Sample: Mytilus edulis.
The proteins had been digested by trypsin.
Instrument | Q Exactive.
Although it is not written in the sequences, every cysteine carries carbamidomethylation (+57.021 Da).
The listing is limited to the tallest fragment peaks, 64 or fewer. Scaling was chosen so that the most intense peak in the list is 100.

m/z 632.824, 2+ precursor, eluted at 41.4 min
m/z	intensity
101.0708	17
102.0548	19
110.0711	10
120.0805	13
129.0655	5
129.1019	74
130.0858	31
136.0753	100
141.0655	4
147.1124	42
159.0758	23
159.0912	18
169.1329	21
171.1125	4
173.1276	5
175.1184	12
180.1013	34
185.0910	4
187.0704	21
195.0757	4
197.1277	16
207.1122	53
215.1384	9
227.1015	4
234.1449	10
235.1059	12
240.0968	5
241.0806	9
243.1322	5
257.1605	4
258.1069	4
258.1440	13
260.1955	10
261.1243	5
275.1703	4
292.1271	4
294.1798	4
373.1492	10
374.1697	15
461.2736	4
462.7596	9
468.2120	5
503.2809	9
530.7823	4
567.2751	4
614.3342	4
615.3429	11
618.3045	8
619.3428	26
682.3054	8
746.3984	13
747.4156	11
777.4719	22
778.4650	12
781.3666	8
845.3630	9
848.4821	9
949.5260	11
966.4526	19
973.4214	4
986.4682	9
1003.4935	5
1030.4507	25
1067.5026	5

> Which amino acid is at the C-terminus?
K, that is, lysine.

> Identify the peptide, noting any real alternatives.
DAETTKPEFVK
Probability correct: 0.99
Alternative assignments: -

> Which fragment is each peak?
immonium E 102.0548, immonium F 120.0805, y1-H2O 129.1019, y1-NH3 130.0858, y1 147.1124, a2 159.0758, b2 187.0704, y9-H2O 2+ 530.7823, y5 619.3428, y7 848.4821, y8 949.5260

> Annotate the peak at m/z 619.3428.
The ion y5 gives the peak at m/z 619.3428; it corresponds to the last 5 residues (PEFVK), charge 1+.

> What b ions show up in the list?
b2.